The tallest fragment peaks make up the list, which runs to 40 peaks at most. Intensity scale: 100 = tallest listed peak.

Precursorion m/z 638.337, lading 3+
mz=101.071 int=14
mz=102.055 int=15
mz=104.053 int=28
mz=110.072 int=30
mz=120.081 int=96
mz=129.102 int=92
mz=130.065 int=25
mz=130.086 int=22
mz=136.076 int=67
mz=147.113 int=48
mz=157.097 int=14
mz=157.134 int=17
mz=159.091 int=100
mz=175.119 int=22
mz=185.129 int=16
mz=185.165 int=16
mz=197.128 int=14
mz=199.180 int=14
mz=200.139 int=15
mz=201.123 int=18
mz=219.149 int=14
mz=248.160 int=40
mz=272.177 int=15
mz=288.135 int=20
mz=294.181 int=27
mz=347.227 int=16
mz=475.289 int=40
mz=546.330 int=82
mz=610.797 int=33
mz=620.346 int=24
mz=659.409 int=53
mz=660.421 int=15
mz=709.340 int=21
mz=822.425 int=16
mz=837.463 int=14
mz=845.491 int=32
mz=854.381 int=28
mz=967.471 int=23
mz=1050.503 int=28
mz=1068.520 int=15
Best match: GVMLSHDNITWIAGAVTK
Match probability: 0.99
Modifications: none | Chemical formula: C85H137N23O25S | Bond coverage: 11 of 17 | Taxon: Homo sapiens | Neutral mass: 1911.989 Da | Order not fixed by the main ion series: G1-V2, L4-N8, G14-A15
Peak annotations: 147.113 -> y1 | 248.160 -> y2 | 347.227 -> y3 | 475.289 -> y5 | 546.330 -> y6 | 659.409 -> y7 | 845.491 -> y8 | 157.097 -> b2 | 288.135 -> b3 | 854.381 -> b8 | 967.471 -> b9 | 1068.520 -> b10 | 130.086 -> y1-NH3 | 201.123 -> y4-NH3++ | 1050.503 -> b10-H2O | 129.102 -> a2 | 157.134 -> internal IA-CO | 185.129 -> internal IA | 104.053 -> immonium M | 110.072 -> immonium H | 159.091 -> immonium W

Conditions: Organism(s): Homo sapiens. Sample details: material: ejaculated spermatozoa. Protease used: trypsin. Fragmentation technique: HCD.